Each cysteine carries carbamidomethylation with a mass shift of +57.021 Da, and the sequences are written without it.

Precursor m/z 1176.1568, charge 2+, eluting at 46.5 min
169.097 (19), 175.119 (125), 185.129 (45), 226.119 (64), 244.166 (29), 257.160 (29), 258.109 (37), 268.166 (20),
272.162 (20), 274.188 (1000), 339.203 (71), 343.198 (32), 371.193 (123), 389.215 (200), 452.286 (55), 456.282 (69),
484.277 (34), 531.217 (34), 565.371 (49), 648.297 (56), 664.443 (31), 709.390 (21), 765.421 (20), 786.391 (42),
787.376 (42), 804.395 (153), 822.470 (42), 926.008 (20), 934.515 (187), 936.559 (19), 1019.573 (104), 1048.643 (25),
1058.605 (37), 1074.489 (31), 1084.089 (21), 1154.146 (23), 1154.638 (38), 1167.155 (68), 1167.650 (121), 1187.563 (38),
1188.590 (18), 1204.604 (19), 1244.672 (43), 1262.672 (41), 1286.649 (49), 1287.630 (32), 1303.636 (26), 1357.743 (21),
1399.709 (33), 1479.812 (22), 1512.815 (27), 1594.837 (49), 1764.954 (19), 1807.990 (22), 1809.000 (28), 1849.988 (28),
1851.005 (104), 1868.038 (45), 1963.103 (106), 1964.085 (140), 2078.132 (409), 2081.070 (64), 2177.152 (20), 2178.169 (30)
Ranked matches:
* IAEGIPQLLIVLTADRSGDDVR (0.99)
Chemical formula: C102H175N29O34
Monoisotopic mass: 2350.2856 Da
Intensity explained: 85%
Bond coverage: 13 of 21
Annotation:
y1	175.12
b2	185.13
internal-PQ	226.12
y2-NH3	257.16
internal-AEG	258.11
internal-GIP	268.17
y2	274.19
internal-IPQ	339.20
a4	343.20
b4	371.19
y3	389.22
internal-IPQL	452.29
a5	456.28
b5	484.28
internal-PQLLI	565.37
y6	648.30
internal-PQLLIV	664.44
b7	709.39
y14++	765.42
y7-H2O	786.39
y7-NH3	787.38
y7	804.40
b8	822.47
y17-NH3++	926.01
y17++	934.52
y19++	1019.57
b10	1048.64
y10-NH3	1074.49
y20++	1084.09
prec-H2O++	1167.16
prec-NH3++	1167.65
y11-NH3	1187.56
y11	1204.60
y12-NH3	1286.65
y13-NH3	1399.71
y14-NH3	1512.82
y17-NH3	1851.01
y17	1868.04
b19	1963.10
y18-NH3	1964.09
b20	2078.13

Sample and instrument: Source species: Sus scrofa domesticus. The sample: material: decellularized heart extracellular matrix hydrogel. Digestion enzyme: trypsin. Spectra were acquired by HCD fragmentation; the instrument was Q Exactive HF.